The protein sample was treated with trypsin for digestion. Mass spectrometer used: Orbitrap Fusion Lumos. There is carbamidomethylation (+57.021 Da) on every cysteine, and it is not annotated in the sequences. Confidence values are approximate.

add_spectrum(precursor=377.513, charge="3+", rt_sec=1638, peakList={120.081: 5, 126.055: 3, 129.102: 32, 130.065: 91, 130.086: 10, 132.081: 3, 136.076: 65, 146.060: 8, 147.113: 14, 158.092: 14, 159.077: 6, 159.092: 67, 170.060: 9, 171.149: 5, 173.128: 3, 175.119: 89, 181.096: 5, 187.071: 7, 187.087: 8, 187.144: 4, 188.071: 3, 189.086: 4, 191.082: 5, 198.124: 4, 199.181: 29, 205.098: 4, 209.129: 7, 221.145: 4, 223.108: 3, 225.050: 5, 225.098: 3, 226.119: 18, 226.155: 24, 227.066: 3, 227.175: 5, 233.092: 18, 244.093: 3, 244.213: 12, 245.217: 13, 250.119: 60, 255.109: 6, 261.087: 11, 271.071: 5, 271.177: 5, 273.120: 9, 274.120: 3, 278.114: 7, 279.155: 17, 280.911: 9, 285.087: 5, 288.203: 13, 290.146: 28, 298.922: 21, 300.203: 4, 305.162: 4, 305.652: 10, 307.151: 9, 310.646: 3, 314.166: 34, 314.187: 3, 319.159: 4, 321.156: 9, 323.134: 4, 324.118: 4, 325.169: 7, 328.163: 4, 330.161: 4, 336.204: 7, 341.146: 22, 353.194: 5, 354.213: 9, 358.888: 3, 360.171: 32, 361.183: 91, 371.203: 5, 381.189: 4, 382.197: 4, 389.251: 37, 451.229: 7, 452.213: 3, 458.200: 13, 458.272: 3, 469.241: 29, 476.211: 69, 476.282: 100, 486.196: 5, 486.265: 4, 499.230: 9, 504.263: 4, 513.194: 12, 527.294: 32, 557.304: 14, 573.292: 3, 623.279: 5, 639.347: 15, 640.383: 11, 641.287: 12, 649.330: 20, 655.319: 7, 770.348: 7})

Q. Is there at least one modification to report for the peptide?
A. None.

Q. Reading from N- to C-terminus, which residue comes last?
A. Arginine (R).

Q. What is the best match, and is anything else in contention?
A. KPQDWDADR
Estimated confidence: very strong

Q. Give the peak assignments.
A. [(158.092, "y1-17"), (159.092, "immonium W"), (175.119, "y1"), (181.096, "y3^2"), (209.129, "b2-17"), (226.119, "b4-18^2"), (226.155, "b2"), (273.120, "y2-17"), (290.146, "y2"), (319.159, "b5-18^2"), (323.134, "y5-17^2"), (328.163, "b5^2"), (336.204, "b3-18"), (341.146, "internal-PQD"), (354.213, "b3"), (361.183, "y3"), (451.229, "b4-18"), (452.213, "b4-17"), (458.200, "y4-18"), (469.241, "b4"), (476.211, "y4"), (655.319, "b5"), (770.348, "b6")]

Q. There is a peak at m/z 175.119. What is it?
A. That's y1 at m/z 175.119, in other words the last residue (R), charge 1+.

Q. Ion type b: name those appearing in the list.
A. b2, b3, b4, b5 and b6.